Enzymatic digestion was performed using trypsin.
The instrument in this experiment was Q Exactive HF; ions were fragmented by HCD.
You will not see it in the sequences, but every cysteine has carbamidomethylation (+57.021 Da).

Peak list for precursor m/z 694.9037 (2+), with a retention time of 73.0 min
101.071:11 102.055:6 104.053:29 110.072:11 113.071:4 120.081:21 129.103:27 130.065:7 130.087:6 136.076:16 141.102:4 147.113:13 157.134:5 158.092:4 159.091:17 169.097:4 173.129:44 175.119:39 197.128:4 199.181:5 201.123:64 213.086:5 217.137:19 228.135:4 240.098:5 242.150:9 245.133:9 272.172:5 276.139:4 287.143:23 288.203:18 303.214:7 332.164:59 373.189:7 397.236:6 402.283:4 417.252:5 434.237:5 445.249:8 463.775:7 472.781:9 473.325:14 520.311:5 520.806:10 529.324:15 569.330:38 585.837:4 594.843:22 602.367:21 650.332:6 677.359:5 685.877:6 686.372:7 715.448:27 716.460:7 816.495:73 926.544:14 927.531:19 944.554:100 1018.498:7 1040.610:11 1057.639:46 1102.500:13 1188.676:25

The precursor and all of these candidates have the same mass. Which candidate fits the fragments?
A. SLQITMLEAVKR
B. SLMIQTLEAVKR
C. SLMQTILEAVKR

Answer: B
Matched b and y ions: 9 for A, 16 for B and 12 for C.

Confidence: secure
Fragment matches:
- 101.071: imm(Q)
- 102.055: imm(E)
- 104.053: imm(M)
- 158.092: y1-NH3
- 173.129: a2
- 175.119: y1
- 201.123: b2
- 217.137: int(LM-CO)
- 242.150: int(IQ)
- 245.133: int(LM)
- 303.214: y2
- 332.164: b3
- 373.189: int(MIQ)
- 402.283: y3
- 417.252: a4
- 445.249: b4
- 463.775: y8-H2O++
- 472.781: y8++
- 473.325: y4
- 520.806: y9-NH3++
- 529.324: y9++
- 585.837: y10-H2O++
- 594.843: y10++
- 602.367: y5
- 715.448: y6
- 816.495: y7
- 926.544: y8-H2O
- 927.531: y8-NH3
- 944.554: y8
- 1040.610: y9-NH3
- 1057.639: y9
- 1188.676: y10